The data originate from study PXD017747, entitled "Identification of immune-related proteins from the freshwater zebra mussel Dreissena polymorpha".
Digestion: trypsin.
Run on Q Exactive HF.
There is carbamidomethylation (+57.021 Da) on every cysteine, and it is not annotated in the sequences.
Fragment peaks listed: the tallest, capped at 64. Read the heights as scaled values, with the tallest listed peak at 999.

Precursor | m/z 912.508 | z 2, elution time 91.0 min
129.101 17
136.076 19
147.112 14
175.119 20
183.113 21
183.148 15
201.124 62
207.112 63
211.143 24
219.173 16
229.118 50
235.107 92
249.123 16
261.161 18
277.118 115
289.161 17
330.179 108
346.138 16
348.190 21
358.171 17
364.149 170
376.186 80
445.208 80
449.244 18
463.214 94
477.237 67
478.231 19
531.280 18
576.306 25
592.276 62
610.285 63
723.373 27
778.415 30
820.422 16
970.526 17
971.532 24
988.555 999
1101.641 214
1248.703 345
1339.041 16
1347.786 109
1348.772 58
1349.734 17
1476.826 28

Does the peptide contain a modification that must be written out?
No, none.

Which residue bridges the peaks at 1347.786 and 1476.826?
Gap: 129.040 | Match: glutamate (E) | Residue mass: 129.043

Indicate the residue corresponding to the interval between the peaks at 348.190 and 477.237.
The residue matching the gap of 129.047 is glutamate (E), residue mass 129.043.

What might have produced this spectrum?
1. ISFEVFLPIFQTINR, 0.99

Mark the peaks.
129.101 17 ?
136.076 19 ?
147.112 14 ?
175.119 20 y1
183.113 21 b2-18
183.148 15 int. LP-28
201.124 62 b2
207.112 63 int. SF-28
211.143 24 int. LP
219.173 16 ?
229.118 50 int. EV
235.107 92 int. SF
249.123 16 int. FE-28
261.161 18 int. FL
277.118 115 int. FE
289.161 17 y2
330.179 108 b3-18
346.138 16 int. SFE-18
348.190 21 b3
358.171 17 ?
364.149 170 int. SFE
376.186 80 int. FEV
445.208 80 ?
449.244 18 ?
463.214 94 ?
477.237 67 b4
478.231 19 ?
531.280 18 ?
576.306 25 b5
592.276 62 ?
610.285 63 ?
723.373 27 b6
778.415 30 y6
820.422 16 ?
970.526 17 ?
971.532 24 y8-17
988.555 999 y8
1101.641 214 y9
1248.703 345 y10
1339.041 16 ?
1347.786 109 y11
1348.772 58 ?
1349.734 17 ?
1476.826 28 y12

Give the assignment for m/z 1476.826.
The annotation at m/z 1476.826 is y12, which stands for the last 12 residues (EVFLPIFQTINR), charge 1+.

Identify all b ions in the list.
b2, b3, b4, b5 and b6.

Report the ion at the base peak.
Peak m/z 988.555 -> y8: the last 8 residues (PIFQTINR), charge 1+.